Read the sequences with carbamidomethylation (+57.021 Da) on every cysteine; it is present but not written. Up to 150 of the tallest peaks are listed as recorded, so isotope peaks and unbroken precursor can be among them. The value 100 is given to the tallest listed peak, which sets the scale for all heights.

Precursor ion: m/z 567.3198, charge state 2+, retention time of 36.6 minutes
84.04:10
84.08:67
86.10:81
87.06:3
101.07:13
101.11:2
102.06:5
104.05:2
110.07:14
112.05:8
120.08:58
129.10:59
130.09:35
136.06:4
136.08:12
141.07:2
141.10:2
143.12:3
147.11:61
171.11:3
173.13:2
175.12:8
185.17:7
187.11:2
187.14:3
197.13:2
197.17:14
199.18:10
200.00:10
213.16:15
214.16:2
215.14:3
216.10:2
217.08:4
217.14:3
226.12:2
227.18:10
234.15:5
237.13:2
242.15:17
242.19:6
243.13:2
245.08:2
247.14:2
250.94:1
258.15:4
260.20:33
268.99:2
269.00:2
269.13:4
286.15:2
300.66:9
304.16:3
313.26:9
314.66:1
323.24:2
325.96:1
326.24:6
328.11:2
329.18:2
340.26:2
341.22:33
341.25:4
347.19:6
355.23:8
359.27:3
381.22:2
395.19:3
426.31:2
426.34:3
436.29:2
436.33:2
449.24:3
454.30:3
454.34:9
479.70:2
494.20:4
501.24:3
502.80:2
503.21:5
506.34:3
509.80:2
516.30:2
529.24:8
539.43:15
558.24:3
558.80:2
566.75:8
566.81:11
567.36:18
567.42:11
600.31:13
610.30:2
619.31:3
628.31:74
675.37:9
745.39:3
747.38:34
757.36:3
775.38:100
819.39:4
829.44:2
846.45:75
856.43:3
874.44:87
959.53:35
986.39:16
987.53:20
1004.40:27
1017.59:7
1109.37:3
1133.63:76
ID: ERENVFVLK
Assignment confidence: 0.99
Other contenders: -
PTMs: none
Theoretical neutral mass: 1132.6241 Da
Precursor mass error: +0.9 ppm
Cleavages seen: 7 of 8
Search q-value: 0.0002
Observed mass: 1132.625 Da
Order not shown by the fragments: E3-N4
Interpreted peaks: imm. E-H2O at 84.04 | imm. K-NH3 at 84.08 | imm. L/I at 86.10 | imm. N at 87.06 | imm. K at 101.11 | a1 at 102.06 | imm. F at 120.08 | y1-H2O at 129.10 | y1-NH3 at 130.09 | y1 at 147.11 | int VL-CO at 185.17 | int VL at 213.16 | y2-H2O at 242.19 | int VF at 247.14 | y2 at 260.20 | b2-NH3 at 269.13 | b2 at 286.15 | b5^2 at 314.66 | y3-H2O at 341.25 | y3 at 359.27 | a4 at 501.24 | y8^2 at 502.80 | y4 at 506.34 | b4 at 529.24 | p-NH3^2 at 558.80 | a5 at 600.31 | b5-H2O at 610.30 | b5 at 628.31 | a6 at 747.38 | b6-H2O at 757.36 | b6 at 775.38 | a7 at 846.45 | b7-H2O at 856.43 | b7 at 874.44 | a8 at 959.53 | b8 at 987.53 | p at 1133.63

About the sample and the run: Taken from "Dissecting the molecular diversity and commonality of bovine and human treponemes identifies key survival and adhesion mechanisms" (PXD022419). Sample details: organism: Treponema phagedenis; material: cell pellet. The digestion used trypsin. Which instrument? Q Exactive.